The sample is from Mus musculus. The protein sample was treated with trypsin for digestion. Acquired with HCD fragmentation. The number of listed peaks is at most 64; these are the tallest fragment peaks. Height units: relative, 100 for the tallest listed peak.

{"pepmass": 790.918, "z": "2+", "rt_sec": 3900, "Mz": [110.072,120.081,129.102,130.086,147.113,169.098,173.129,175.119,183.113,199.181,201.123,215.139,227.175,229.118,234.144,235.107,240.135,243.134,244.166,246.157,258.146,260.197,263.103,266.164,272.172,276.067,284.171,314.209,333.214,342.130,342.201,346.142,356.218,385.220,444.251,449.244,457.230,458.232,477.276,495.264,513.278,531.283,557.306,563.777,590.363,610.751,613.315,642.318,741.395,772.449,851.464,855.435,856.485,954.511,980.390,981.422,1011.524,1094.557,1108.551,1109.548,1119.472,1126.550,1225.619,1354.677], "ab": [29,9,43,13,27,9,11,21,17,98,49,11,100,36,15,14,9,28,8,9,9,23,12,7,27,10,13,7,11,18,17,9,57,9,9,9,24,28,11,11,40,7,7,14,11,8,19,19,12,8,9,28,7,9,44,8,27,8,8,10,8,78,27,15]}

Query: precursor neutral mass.
Evaluating 2 × (m/z − 1.00728) gives 1579.821 Da.

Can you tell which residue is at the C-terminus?
K, that is, lysine.

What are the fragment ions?
H immonium (110.072), y1-H2O (129.102), y1-NH3 (130.086), y1 (147.113), a2 (199.181), EV-CO internal (201.123), LE-CO internal (215.139), b2 (227.175), EV internal (229.118), LE internal (243.134), y2-H2O (266.164), y2 (284.171), LEV internal (342.201), b3 (356.218), y3 (385.220), LEVN[Deamidated] internal (457.230), y5-H2O (495.264), y5 (513.278), y11 2+ (563.777), y12 2+ (613.315), y6 (642.318), y7 (741.395), y8 (855.435), y9 (954.511), y10 (1011.524), b11-NH3 (1108.551), b11-NH3 iso1 (1109.548), y11 (1126.550), y12 (1225.619), y13 (1354.677)

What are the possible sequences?
ILEVN[Deamidated]GVNVEGATHK (confidence 99%)

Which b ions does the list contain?
b2 and b3.

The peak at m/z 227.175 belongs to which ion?
The annotation at m/z 227.175 is b2, which stands for the first 2 residues (IL), charge 1+.